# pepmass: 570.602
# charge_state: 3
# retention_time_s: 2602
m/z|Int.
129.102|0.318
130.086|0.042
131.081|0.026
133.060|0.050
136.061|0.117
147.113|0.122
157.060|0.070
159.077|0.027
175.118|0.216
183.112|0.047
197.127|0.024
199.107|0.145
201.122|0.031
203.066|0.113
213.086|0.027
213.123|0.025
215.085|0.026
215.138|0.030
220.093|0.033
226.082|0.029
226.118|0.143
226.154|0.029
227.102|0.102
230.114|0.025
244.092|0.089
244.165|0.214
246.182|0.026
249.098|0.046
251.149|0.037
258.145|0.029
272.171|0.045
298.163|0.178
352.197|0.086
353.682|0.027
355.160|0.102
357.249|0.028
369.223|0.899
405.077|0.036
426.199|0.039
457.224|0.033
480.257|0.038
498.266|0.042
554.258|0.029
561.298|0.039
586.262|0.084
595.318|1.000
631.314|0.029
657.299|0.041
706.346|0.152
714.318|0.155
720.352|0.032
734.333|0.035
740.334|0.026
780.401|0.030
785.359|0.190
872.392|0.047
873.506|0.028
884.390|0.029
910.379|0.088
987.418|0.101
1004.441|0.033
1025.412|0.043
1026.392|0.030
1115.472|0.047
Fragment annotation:
- y1+ +R, 175.118
- y2+ +P, 272.171
- y3+ +P, 369.223
- y4+ +E, 498.266
- y5+ +P, 595.318
- y5++, 298.163
- b4+, 457.224
- b5+ +E, 586.262
- b6+ +A, 657.299
- b7+ +G, 714.318
- b8+ +A, 785.359
- b9+ +S, 872.392
- b10+ +D, 987.418
- b11+ +Q, 1115.472
- y3-NH3+, 352.197
- y4-H2O+, 480.257
- y6-NH3+, 706.346
- y6-NH3++, 353.682
- y11-NH3++, 554.258
- b2-NH3+, 215.085
- int. AS-CO, 131.081
- int. AS, 159.077
- int. PE-CO, 199.107
- int. SD, 203.066
- int. PQ, 226.118
- int. PE, 227.102
- int. DQ, 244.092
- int. PQE, 355.160
- int. PQEA, 426.199
Peptide call: KCPQEAGASDQPEPPR
Estimated probability: 0.99
PTMs: none
Bonds covered: 12 of 15
Measured neutral mass: 1708.784 Da

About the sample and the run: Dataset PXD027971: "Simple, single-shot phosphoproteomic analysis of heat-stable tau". The study's record names Macaca mulatta and Rattus norvegicus. Conditions of this sample: material: dorsolateral prefrontal cortex; time: 25.3 years of age; age group: aged; extract: heat-stable fraction, total lysate (unenriched). Proteins were proteolysed with trypsin. Tandem mass spectra were obtained on Q Exactive.